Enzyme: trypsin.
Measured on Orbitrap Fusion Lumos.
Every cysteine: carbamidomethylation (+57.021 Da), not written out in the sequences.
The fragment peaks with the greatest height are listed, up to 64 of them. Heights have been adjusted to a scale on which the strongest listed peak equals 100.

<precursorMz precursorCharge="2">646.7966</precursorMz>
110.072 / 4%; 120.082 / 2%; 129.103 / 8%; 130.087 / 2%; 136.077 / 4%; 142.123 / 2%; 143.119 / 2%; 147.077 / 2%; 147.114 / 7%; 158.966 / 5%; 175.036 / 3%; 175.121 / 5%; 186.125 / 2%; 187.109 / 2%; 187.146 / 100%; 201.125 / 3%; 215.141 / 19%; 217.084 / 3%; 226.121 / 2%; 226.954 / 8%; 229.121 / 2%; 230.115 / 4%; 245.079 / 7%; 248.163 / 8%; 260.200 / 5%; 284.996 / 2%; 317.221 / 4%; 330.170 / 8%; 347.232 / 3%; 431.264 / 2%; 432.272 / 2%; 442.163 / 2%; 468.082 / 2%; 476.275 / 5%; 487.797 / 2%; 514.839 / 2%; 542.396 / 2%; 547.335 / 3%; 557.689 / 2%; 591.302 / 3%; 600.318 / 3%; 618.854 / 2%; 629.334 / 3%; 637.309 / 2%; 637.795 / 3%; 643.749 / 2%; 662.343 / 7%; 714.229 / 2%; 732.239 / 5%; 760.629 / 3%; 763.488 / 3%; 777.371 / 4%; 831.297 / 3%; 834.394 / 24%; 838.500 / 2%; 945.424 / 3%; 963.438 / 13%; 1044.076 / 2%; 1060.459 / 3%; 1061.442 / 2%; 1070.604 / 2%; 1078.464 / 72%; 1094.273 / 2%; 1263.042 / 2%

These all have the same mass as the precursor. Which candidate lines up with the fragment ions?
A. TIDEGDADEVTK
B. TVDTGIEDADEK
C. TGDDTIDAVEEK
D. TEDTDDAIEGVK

TIDEGDADEVTK, candidate A.

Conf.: 99%
Fragment assignments:
y1-18	129.10
y1-17	130.09
y1	147.11
a2	187.15
internal VT	201.13
b2	215.14
internal DE-28	217.08
internal ID	229.12
internal DE	245.08
y2	248.16
b3	330.17
y3	347.23
y4	476.28
y5	591.30
precursor-18^2+	637.80
y6	662.34
y7	777.37
y8	834.39
y9-18	945.42
y9	963.44
y10-18	1060.46
y10-17	1061.44
y10	1078.46